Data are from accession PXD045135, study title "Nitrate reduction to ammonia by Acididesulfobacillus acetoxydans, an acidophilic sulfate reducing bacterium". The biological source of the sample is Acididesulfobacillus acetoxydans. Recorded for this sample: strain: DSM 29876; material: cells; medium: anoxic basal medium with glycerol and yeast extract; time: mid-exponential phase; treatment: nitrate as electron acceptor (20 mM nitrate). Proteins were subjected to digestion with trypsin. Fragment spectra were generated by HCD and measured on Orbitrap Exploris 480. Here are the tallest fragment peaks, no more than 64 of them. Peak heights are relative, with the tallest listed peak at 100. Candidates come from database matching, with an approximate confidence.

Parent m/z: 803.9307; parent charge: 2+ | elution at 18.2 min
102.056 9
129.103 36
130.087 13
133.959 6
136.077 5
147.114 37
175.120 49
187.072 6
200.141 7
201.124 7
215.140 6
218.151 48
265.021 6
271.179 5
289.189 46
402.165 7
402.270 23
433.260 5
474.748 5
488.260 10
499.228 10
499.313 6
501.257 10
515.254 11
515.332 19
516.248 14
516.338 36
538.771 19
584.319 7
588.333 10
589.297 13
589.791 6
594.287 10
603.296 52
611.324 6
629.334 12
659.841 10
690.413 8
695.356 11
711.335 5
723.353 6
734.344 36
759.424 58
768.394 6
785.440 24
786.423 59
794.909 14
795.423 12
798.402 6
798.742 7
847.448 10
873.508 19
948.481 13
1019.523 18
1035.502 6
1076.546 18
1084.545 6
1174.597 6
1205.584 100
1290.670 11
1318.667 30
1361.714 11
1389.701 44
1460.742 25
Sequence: YLREGDLTAGEIAAK (almost certain, 99%)
Calculated mass: 1605.8362 Da
Mass error: +6.6 ppm
Matched intensity: 65%
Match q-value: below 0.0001
Protein match: HTH ArsR-type DNA-binding domain protein (DEACI_1034, A0A8S0WWM1)
Position in protein: 22-36
Order taken from the database: Y1-R3, E4-D6
Fragment matches: b11 = 1205.584, b11 2+ = 603.296, y2 = 218.151, y3 = 289.189, b13 = 1389.701, y1 = 147.114, b6 = 734.344, y1-H2O = 129.103, b12 = 1318.667, b14 = 1460.742, y4 = 402.270, y9 = 873.508, b10 2+ = 538.771, b10 = 1076.546, b9 = 1019.523, prec-H2O 2+ = 794.909, b8 = 948.481, y1-NH3 = 130.087, prec-NH3 2+ = 795.423, b13 2+ = 695.356, a13 = 1361.714, a12 = 1290.670, b11-H2O 2+ = 594.287, y6 = 588.333, b12 2+ = 659.841, b7 = 847.448, b9-H2O 2+ = 501.257, immonium E = 102.056, y2-NH3 = 201.124, y2-H2O = 200.141, y12 = 1174.597, EG internal = 187.072, LT internal = 215.140, immonium Y = 136.077, b8 2+ = 474.748, b3 = 433.260, y3-H2O = 271.179